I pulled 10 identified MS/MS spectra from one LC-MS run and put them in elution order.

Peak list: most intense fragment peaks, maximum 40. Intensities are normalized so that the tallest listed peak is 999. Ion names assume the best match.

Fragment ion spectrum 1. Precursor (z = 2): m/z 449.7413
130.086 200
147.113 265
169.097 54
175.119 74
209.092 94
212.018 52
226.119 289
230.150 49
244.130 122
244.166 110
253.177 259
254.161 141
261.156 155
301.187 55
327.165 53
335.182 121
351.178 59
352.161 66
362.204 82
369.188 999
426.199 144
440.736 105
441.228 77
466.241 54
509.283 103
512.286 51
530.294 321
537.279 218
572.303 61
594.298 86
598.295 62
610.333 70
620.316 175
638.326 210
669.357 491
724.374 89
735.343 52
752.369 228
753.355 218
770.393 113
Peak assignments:
- b3, 369.188
- y5, 530.294
- y1, 147.113
- b7, 752.369
- b5, 537.279
- b6, 638.326
- y1-17, 130.086
- b6-18, 620.316
- y2, 261.156
- b2, 254.161
- y2-17, 244.130
- parent-18^2, 440.736
- a5, 509.283
- a7, 724.374
- y3, 362.204
- parent-17^2, 441.228
- a6, 610.333
- b3-17, 352.161
- b3-18, 351.178
- int. PA, 169.097
- b4, 466.241
- b7-17, 735.343
- y5-18, 512.286
Candidates, best first:
1) RPDPATNK | firm
Molecular formula: C37H63N13O13
Precursor mass error: +1.4 ppm
Backbone bonds with an ion: 6 of 7
Protein match: Serine/threonine-protein kinase 35 (Stk35, Q80ZW0)
Measured neutral mass: 897.468 Da
Residues the ladder does not order: R1-P2

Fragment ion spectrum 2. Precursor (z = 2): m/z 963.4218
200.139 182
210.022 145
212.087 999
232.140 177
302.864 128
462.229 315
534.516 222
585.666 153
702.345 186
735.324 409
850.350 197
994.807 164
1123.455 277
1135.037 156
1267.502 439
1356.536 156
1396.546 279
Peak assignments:
- y13, 1267.502
- y7, 735.324
- y4, 462.229
- y14, 1396.546
- y11, 1123.455
- y8, 850.350
- b2, 200.139
- y2, 232.140
Candidates, best first:
1) AKTTQEGSSADDTGDTEGR | good
Molecular formula: C73H120N24O37
Precursor mass error: +2.3 ppm
Backbone bonds with an ion: 8 of 18
Protein match: Transcriptional regulator ATRX (Atrx, Q61687)
Measured neutral mass: 1924.829 Da
Residues the ladder does not order: A1-K2, T3-Q5, G7-S8, S9-D11, T13-D15, T16-E17, G18-R19

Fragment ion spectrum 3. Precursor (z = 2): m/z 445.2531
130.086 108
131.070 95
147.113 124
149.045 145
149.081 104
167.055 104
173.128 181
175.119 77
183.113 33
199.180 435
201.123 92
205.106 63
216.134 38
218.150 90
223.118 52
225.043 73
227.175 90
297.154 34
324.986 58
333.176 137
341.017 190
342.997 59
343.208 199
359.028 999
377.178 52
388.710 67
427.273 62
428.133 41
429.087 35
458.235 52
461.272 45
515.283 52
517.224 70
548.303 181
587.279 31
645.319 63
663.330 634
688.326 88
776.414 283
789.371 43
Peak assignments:
- y6, 663.330
- a2, 199.180
- y7, 776.414
- y5, 548.303
- y3, 333.176
- y1, 147.113
- y1-17, 130.086
- b2, 227.175
- y7^2, 388.710
- y6-18, 645.319
- y4, 461.272
- int. SK, 216.134
Candidates, best first:
1) LLDSKGEK | firm
Molecular formula: C38H68N10O14
Precursor mass error: +0.0 ppm
Backbone bonds with an ion: 6 of 7
Protein match: E3 ubiquitin-protein ligase RBBP6 (Rbbp6, P97868)
Measured neutral mass: 888.492 Da
Residues the ladder does not order: G6-E7
Another precursor seems to contribute: VTTEDPAR (2+, m/z 444.72): y1 175.119, b2 201.123, y3 343.208, y4 458.235, y5 587.279, y6 688.326, y7 789.371

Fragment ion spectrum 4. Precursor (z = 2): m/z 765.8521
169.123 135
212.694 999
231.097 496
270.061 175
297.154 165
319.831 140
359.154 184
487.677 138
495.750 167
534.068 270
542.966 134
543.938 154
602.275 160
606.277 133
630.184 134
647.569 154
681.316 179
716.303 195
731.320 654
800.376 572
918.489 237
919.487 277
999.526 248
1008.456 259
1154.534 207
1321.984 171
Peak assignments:
- b7, 731.320
- y8, 800.376
- y2-18, 231.097
- b10-18, 1008.456
- b11, 1154.534
- y4-18, 359.154
- b6, 602.275
- y6, 606.277
Candidates, best first:
1) KTEGGEEPPTQGAET | good
Molecular formula: C62H99N17O28
Precursor mass error: +3.3 ppm
Backbone bonds with an ion: 4 of 14
Protein match: PHD and RING finger domain-containing protein 1 (Phrf1, A6H619)
Measured neutral mass: 1529.690 Da
Residues the ladder does not order: K1-E6, T10-Q11, G12-T15

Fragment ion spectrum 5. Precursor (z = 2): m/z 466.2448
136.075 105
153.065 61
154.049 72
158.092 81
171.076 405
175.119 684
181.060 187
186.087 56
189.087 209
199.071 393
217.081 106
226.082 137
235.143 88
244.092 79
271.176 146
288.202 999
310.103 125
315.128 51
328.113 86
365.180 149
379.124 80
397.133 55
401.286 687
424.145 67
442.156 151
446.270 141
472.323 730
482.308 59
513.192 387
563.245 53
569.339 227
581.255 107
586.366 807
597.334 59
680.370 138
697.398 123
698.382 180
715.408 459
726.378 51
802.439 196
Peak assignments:
- y2, 288.202
- y5, 586.366
- y4, 472.323
- y3, 401.286
- y1, 175.119
- y6, 715.408
- b2-18, 199.071
- b5-18, 513.192
- y5-17, 569.339
- a2, 189.087
- y7, 802.439
- y6-17, 698.382
- b4-18, 442.156
- y2-17, 271.176
- int. EN-18, 226.082
- y6-18, 697.398
- b2, 217.081
- b3-18, 328.113
- y1-17, 158.092
- int. EN, 244.092
- int. NA, 186.087
- int. ENA, 315.128
Candidates, best first:
1) ESENAIIR | firm
Molecular formula: C38H66N12O15
Precursor mass error: -2.2 ppm
Backbone bonds with an ion: 7 of 7
Protein match: Swi5-dependent recombination DNA repair protein 1 homolog (Sfr1, Q8BP27)
Measured neutral mass: 930.475 Da
Residues the ladder does not order: none

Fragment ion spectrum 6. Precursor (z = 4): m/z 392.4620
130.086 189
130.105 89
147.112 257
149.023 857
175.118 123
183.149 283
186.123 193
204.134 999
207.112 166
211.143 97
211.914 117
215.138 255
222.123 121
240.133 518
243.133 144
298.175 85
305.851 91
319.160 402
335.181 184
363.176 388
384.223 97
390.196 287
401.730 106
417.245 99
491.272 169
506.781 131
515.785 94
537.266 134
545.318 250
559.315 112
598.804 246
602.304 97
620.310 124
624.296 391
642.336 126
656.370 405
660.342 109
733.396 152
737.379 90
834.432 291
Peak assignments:
- y2, 204.134
- y3, 319.160
- y6, 624.296
- int. PGAH, 363.176
- y8, 834.432
- y4, 390.196
- int. PI-28, 183.149
- y1, 147.112
- a2, 215.138
- y12^2, 598.804
- y2-18, 186.123
- y1-17, 130.086
- b7, 733.396
- b2, 243.133
- y5, 537.266
- b10-18^2, 506.781
- int. PI, 211.143
- b10^2, 515.785
- y7, 737.379
- int. PIS, 298.175
Candidates, best first:
1) IEKPGAHPISFADGK | firm
Molecular formula: C71H111N19O21
Precursor mass error: -0.8 ppm
Backbone bonds with an ion: 10 of 14
Protein match: E3 ubiquitin-protein ligase UHRF2 (Uhrf2, Q7TMI3)
Measured neutral mass: 1565.819 Da
Residues the ladder does not order: I1-E2, P4-H7

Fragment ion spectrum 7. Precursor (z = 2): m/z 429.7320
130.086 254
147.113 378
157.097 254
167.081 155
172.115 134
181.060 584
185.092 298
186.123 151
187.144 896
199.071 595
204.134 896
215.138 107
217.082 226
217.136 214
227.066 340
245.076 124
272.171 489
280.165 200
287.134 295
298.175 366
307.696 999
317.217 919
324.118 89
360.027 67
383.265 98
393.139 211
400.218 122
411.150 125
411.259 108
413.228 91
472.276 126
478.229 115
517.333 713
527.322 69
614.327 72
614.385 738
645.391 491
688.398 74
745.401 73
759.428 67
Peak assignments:
- y6^2, 307.696
- y3, 317.217
- y2, 204.134
- y6, 614.385
- y5, 517.333
- y1, 147.113
- int. PSI, 298.175
- b2-18, 227.066
- int. PS, 185.092
- y1-17, 130.086
- int. PS-28, 157.097
- a2, 217.082
- int. PSI-18, 280.165
- int. PS-18, 167.081
- y2-18, 186.123
- b4-18, 411.150
- b2, 245.076
- int. PSIL, 411.259
- b3-18, 324.118
Candidates, best first:
1) EDPSILGK | firm
Molecular formula: C37H63N9O14
Precursor mass error: -0.0 ppm
Backbone bonds with an ion: 5 of 7
Protein match: Proliferation marker protein Ki-67 (Mki67, E9PVX6)
Measured neutral mass: 857.449 Da
Residues the ladder does not order: E1-D2, S4-I5

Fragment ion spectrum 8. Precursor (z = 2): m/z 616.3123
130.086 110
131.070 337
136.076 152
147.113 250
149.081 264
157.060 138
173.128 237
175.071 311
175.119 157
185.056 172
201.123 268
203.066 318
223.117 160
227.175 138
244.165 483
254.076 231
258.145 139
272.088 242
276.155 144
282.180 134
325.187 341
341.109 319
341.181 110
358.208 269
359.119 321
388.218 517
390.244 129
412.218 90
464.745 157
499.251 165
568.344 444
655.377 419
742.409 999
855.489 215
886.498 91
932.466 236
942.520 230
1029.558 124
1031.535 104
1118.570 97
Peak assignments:
- y7, 742.409
- y2, 244.165
- y5, 568.344
- y6, 655.377
- int. PLN, 325.187
- b4-18, 359.119
- b2, 203.066
- a2, 175.071
- y3, 358.208
- int. SL, 201.123
- y1, 147.113
- b3-18, 272.088
- int. SL-28, 173.128
- y9, 942.520
- y8, 855.489
- b2-18, 185.056
- y10, 1029.558
- y3-17, 341.181
- y1-17, 130.086
- int. SPLN, 412.218
Candidates, best first:
1) DSSSLSSPLNPK | firm
Molecular formula: C51H86N14O21
Precursor mass error: +0.7 ppm
Backbone bonds with an ion: 9 of 11
Protein match: Tyrosine-protein kinase BAZ1B (Baz1b, Q9Z277)
Measured neutral mass: 1230.610 Da
Residues the ladder does not order: D1-S2, P8-L9

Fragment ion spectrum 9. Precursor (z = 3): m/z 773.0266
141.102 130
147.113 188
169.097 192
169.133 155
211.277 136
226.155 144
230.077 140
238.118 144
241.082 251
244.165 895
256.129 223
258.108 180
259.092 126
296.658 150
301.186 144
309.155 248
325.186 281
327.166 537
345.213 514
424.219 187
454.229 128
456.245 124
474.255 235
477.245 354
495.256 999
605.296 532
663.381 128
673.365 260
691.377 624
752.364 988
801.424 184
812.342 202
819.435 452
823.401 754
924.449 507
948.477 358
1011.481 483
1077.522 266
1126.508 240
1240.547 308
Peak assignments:
- b6, 495.256
- y6, 752.364
- y2, 244.165
- y7, 823.401
- b8, 691.377
- b4, 327.166
- y5, 605.296
- y3, 345.213
- y8, 924.449
- y9, 1011.481
- b9, 819.435
- b10, 948.477
- b6-18, 477.245
- y11, 1240.547
- int. PVQ, 325.186
- b11, 1077.522
- b8-18, 673.365
- int. EE-18, 241.082
- b4-18, 309.155
- y10, 1126.508
- y4, 474.255
- int. PGT, 256.129
- b2, 169.097
- y1, 147.113
- b5, 424.219
- b9-18, 801.424
- int. QE, 258.108
- y2-18, 226.155
- int. PGT-18, 238.118
- int. ND, 230.077
- a2, 141.102
- int. PVQE, 454.229
- a8, 663.381
- int. EE, 259.092
- y4-18, 456.245
Candidates, best first:
1) APGTPAPVQEENDSTAFMETPK | good
2) PAGTPAPVQEENDSTAFMETPK | speculative
These differ by one swap of neighbours.
Molecular formula: C99H153N25O37S
Precursor mass error: -0.0 ppm
Backbone bonds with an ion: 18 of 21
Protein match: Proliferation marker protein Ki-67 (Mki67, E9PVX6)
Measured neutral mass: 2316.058 Da
Residues the ladder does not order: A1-P2, G3-T4, P7-V8

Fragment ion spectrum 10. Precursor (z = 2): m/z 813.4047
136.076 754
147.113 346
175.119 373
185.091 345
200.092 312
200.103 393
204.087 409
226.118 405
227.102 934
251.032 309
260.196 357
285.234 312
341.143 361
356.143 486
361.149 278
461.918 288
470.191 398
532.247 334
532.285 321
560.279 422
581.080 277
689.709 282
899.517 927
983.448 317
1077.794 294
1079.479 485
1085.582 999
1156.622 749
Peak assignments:
- y11, 1085.582
- y9, 899.517
- y12, 1156.622
- int. PEE, 356.143
- b5, 470.191
- b4, 341.143
- y2, 260.196
- y1, 147.113
Candidates, best first:
1) GGPEEAGESPAELAALK | good
Molecular formula: C69H112N18O27
Precursor mass error: +0.3 ppm
Backbone bonds with an ion: 6 of 16
Protein match: RE1-silencing transcription factor (Rest, Q8VIG1)
Measured neutral mass: 1624.795 Da
Residues the ladder does not order: G1-E4, G7-E8, S9-A15

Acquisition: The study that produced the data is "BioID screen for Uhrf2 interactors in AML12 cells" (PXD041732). The material is from Mus musculus. Conditions of this sample: strain: AML12; material: hepatocyte cell line cells; genotype: doxycycline-inducible Uhrf2-BioID; treatment: doxycycline + MG-132; dose: doxycycline 10 ug/ml, MG-132 5 uM; medium: DMEM, 10% FBS, 1% penicillin/streptomycin, 50 uM biotin; extract: streptavidin pull-down of biotinylated proteins. The peptides result from digestion with trypsin. Acquisition was done on Q Exactive HF.